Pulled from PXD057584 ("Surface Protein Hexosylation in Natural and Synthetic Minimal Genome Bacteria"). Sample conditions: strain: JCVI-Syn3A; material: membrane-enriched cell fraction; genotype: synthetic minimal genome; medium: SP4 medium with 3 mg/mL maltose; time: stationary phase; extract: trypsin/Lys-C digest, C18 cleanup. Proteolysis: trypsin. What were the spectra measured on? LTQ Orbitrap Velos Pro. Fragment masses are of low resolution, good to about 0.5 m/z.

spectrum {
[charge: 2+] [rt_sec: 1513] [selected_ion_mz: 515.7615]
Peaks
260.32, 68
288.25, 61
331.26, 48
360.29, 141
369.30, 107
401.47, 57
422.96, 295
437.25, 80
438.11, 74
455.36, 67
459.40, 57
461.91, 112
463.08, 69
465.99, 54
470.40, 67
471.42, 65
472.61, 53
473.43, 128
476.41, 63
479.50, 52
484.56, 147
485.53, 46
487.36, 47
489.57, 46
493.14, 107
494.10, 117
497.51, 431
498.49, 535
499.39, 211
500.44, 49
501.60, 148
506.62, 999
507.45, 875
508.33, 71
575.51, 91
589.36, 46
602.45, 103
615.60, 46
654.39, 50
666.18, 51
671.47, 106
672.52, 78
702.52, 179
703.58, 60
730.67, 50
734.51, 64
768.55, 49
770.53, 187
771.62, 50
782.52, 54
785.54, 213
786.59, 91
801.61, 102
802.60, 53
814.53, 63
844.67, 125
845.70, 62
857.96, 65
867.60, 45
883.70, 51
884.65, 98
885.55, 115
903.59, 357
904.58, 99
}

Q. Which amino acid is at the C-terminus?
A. Lysine, K.

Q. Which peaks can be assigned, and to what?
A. 360.29 y3; 422.96 y7++; 473.43 y4; 487.36 y8++; 506.62 prec-H2O++; 602.45 y5; 654.39 b6-NH3; 671.47 b6; 768.55 b7-NH3; 785.54 b7; 786.59 b7 13C; 844.67 y7; 845.70 y7 13C; 867.60 b8-NH3; 884.65 b8

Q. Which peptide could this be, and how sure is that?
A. GENQEINVK, probability 0.99

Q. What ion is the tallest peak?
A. At m/z 506.62 the ion is prec-H2O++, which denotes the whole peptide after loss of water.